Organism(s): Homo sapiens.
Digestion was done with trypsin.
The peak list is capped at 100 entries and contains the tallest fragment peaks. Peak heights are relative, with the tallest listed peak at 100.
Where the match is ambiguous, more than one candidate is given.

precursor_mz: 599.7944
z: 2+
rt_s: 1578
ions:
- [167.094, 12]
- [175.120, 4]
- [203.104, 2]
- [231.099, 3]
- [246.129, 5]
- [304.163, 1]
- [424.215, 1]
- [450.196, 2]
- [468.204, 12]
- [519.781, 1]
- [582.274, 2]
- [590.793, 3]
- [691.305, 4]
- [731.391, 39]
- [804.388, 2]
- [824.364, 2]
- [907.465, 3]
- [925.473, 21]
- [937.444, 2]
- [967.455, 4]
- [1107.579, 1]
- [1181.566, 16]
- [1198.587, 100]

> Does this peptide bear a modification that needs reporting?
Reportable modification: yes; carbamidomethylation on C1, carbamidomethylation on H3 and carbamidomethylation on C5.

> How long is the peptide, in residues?
Its length is 9 residues.

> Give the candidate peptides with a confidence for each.
C(cam)LH(cam)PC(cam)VISR
Estimated probability: 0.90

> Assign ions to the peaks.
y1 (175.120), a2 (246.129), b3-H2O (450.196), b3 (468.204), y8++ (519.781), prec-H2O++ (590.793), y6 (731.391), b6 (824.364), y7-H2O (907.465), y7 (925.473), b7 (937.444), prec (1198.587)